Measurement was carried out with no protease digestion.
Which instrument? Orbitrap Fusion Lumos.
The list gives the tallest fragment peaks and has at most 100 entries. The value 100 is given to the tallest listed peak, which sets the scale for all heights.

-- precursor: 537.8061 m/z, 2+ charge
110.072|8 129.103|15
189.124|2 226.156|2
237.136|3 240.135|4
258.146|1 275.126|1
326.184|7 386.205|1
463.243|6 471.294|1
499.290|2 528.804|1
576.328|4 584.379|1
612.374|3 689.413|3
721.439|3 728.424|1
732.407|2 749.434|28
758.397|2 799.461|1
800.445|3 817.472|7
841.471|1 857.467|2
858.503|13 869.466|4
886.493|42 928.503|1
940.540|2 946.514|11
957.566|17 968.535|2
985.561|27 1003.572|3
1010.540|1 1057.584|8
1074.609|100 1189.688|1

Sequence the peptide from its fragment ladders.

The precursor ion (m/z 537.8061, charge 2+) has a neutral mass of 1073.598 Da.

We read the y series from the C-terminus, starting from water plus a proton (19.018):
y2 189.124: +170.106 = tentatively A + V, or G + L/I, order unknown
y3 326.184: +137.060 = H
y4 463.243: +137.059 = H
y5 576.328: +113.085 = L/I
y6 689.413: +113.085 = L/I
y7 817.472: +128.059 = Q
y8 946.514: +129.042 = E
Gap between the last y ion and the whole peptide (MH+): 128.09 = K

In the b series, reading runs from the N-terminus and begins at a proton (1.007):
b2 258.146: +257.139 = tentatively E + K, or R + T, order unknown
b3 386.205: +128.059 = Q
b4 499.290: +113.085 = L/I
b5 612.374: +113.084 = L/I
b6 749.434: +137.060 = H
b7 886.493: +137.059 = H
b8 985.561: +99.068 = V
The last b ion falls 71.03 short of MH+ minus water, which corresponds to A

Match: KEQIIHHVA, calculated mass 1073.598 Da. The mass differences alone cannot distinguish L from I.

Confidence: 0.99
Marked peaks:
parent 1074.61
b7 886.49
b6 749.43
b8 985.56
a8 957.57
a7 858.50
y8 946.51
imm. H 110.07
y3 326.18
y7 817.47
y4 463.24
y5 576.33
b7-NH3 869.47
b2-H2O 240.14
a6 721.44
b5 612.37
y6 689.41
HV internal 237.14
y7-NH3 800.45
b6-NH3 732.41
b4 499.29
y2 189.12
b8-NH3 968.54
a4 471.29
y8-H2O 928.50
parent-H2O++ 528.80
b2 258.15
b3 386.21
a5 584.38
HH internal 275.13